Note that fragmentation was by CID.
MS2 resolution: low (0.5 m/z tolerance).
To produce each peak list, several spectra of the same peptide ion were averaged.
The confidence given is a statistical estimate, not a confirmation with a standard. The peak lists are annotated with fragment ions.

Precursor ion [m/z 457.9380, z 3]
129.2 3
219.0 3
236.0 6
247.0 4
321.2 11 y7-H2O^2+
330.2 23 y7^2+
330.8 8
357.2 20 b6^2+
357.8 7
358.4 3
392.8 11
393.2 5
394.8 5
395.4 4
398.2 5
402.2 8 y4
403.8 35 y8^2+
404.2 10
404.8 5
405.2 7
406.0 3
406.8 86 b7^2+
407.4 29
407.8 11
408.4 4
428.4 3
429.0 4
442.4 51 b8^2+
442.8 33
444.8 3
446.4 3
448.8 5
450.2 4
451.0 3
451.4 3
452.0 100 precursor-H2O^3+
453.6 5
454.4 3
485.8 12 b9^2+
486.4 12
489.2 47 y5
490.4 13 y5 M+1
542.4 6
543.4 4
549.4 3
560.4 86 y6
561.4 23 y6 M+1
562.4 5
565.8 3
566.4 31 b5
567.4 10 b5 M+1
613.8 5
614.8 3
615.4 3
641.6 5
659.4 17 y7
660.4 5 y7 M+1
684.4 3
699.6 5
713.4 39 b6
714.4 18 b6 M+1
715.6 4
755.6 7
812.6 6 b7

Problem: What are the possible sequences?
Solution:
  KNPLIFVASPSAK, probability 0.99

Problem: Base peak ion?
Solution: Peak m/z 452.0 -> precursor-H2O^3+: the whole peptide after loss of water.